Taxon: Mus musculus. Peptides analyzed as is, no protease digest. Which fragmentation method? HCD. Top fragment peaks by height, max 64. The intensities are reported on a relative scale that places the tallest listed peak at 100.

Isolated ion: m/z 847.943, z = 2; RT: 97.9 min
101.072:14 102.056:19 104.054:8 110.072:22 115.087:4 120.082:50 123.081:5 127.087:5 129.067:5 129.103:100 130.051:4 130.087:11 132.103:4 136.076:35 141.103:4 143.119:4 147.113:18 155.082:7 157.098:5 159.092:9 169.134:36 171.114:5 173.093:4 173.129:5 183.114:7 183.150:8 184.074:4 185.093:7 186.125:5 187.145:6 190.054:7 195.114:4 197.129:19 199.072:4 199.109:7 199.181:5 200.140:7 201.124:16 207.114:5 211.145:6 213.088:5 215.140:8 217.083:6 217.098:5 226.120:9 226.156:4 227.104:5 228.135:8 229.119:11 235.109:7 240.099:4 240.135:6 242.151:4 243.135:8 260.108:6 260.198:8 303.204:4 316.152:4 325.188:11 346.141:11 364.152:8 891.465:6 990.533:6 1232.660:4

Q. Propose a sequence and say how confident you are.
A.
#1 FSEVELVQM[+15.9949]VVDGVK [near certain]

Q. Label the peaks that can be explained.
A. imm Q (101.072) | imm E (102.056) | imm M (104.054) | imm F (120.082) | y(1)-H2O (129.103) | y(1)-NH3 (130.087) | y(1) (147.113) | a(2) (207.114) | b(2)-H2O (217.098) | b(2) (235.109) | y(3) (303.204) | int. SEV (316.152) | b(3)-H2O (346.141) | b(3) (364.152) | y(8) (891.465) | y(9) (990.533) | y(11) (1232.660)

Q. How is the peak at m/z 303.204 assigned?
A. The m/z 303.204 peak is y(3), meaning the last 3 residues (GVK), charge 1+.

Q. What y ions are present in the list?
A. y1, y3, y8, y9 and y11.